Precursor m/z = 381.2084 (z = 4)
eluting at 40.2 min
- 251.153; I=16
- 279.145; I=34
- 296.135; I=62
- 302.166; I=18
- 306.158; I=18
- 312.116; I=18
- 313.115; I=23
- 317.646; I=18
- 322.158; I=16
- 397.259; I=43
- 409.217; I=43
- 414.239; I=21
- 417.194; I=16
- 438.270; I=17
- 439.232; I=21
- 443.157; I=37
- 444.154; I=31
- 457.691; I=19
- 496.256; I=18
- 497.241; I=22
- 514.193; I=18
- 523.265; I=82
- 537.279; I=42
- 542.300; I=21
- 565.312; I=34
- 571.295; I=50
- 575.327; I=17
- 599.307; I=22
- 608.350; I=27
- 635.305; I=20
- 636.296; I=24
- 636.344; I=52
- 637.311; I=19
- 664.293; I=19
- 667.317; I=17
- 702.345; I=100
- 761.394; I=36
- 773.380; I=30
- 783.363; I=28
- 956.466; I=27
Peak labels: y3 = 397.259, y4 = 571.295, y5 = 702.345, y6 = 773.380, b4 = 409.217, b6 = 636.344, a6 = 608.350, int(ASH) = 296.135, int(AMC(pam)H) = 514.193
Candidate peptides:
1. LASHLNLAMC(pam)HLK: 0.99
PTMs: propionamide on C10
Monoisotopic mass: 1520.7956 Da
Backbone bonds with an ion: 6 of 12
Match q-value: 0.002
Source protein: Peptidyl-prolyl cis-trans isomerase FKBP4 (FKBP4, Q02790)
Protein positions: 319-331
Observed mass: 1520.804 Da

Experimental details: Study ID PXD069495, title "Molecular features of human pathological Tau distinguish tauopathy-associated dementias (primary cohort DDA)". The biological material was derived from Homo sapiens. The sample: material: cerebral cortex; clinical group: chronic traumatic encephalopathy; extract: sarkosyl-insoluble fraction. Digestion was done with trypsin. The instrument used was timsTOF Pro.